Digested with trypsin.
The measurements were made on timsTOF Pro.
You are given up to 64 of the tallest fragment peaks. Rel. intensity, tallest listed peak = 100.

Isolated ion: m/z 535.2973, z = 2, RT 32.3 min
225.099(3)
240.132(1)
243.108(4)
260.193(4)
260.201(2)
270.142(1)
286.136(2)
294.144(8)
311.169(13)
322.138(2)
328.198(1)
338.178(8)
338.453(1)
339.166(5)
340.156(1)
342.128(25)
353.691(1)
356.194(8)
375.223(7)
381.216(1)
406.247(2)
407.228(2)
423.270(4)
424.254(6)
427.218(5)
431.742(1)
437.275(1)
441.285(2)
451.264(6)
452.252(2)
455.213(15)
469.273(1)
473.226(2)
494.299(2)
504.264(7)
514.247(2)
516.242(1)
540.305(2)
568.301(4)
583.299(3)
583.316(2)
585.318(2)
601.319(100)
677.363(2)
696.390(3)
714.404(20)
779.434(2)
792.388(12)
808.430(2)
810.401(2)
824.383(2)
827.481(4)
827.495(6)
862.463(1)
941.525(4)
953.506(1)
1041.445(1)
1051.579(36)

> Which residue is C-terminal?
Lysine, symbol K.

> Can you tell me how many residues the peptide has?
Residues: 9.

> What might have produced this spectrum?
  QNIIPEDLK (confidence 0.99)

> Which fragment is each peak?
y2 = 260.193 | y3 = 375.223 | y4 = 504.264 | y5 = 601.319 | y6 = 714.404 | y7 = 827.481 | y8 = 941.525 | b2 = 243.108 | b3 = 356.194 | b4 = 469.273 | b7 = 810.401 | y5-18 = 583.316 | y6-18 = 696.390 | b2-18 = 225.099 | b3-18 = 338.178 | b3-17 = 339.166 | b4-18 = 451.264 | b4-17 = 452.252 | b6-18 = 677.363 | b7-18 = 792.388 | a3 = 328.198 | PED internal = 342.128 | IPED internal = 455.213

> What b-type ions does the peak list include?
b2, b3, b4 and b7.

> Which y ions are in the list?
y2, y3, y4, y5, y6, y7 and y8.